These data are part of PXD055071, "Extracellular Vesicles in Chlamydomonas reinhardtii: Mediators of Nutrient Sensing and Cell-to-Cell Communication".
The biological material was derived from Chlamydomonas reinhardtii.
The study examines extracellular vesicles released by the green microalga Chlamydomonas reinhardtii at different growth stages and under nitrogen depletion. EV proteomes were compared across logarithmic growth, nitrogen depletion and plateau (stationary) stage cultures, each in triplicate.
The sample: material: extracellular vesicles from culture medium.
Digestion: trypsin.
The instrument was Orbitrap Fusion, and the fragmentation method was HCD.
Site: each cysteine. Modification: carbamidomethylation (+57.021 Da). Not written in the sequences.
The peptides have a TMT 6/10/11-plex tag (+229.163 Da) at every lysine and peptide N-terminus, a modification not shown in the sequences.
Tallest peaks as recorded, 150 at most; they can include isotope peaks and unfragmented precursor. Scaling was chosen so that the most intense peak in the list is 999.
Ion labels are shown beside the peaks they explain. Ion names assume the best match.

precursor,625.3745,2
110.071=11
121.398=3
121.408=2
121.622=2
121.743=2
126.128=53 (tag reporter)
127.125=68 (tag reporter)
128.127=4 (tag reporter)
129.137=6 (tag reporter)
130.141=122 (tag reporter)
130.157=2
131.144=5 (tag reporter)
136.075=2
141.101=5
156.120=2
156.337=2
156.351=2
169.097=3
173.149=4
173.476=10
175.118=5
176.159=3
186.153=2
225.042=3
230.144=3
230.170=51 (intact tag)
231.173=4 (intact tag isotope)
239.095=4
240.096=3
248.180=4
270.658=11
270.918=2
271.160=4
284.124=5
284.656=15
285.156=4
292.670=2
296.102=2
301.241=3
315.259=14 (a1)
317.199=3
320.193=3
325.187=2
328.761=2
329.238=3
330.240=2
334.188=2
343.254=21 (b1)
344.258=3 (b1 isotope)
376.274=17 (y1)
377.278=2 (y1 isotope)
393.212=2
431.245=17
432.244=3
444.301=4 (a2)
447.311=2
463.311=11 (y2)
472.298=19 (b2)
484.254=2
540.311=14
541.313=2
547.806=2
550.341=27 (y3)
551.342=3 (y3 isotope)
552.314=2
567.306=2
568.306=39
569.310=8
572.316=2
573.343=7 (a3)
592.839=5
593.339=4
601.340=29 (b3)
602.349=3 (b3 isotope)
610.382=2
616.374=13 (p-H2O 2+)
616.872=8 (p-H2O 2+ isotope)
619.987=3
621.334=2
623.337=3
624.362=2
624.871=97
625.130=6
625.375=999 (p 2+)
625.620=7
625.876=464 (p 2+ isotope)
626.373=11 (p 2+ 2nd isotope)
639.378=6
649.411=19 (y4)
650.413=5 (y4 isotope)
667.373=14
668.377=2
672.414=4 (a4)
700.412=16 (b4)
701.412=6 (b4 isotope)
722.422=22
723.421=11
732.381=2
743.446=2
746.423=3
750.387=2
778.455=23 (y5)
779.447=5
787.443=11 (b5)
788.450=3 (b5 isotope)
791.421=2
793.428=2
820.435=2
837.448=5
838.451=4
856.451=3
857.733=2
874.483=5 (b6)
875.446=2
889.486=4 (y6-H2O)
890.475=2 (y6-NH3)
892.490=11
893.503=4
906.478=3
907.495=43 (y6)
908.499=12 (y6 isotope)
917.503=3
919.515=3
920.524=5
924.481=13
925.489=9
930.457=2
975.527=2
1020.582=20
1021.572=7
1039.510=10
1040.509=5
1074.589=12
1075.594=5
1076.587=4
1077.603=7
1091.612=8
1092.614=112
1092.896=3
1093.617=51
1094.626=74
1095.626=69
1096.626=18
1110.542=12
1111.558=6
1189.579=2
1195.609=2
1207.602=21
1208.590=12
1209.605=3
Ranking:
  IEEVSSK - 99%
Modified residues: only the fixed ones
Mass error: +1.1 ppm
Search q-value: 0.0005
Protein's organism: Chlamydomonas reinhardtii
Neutral mass: 1248.734 Da
Order not shown by the fragments: none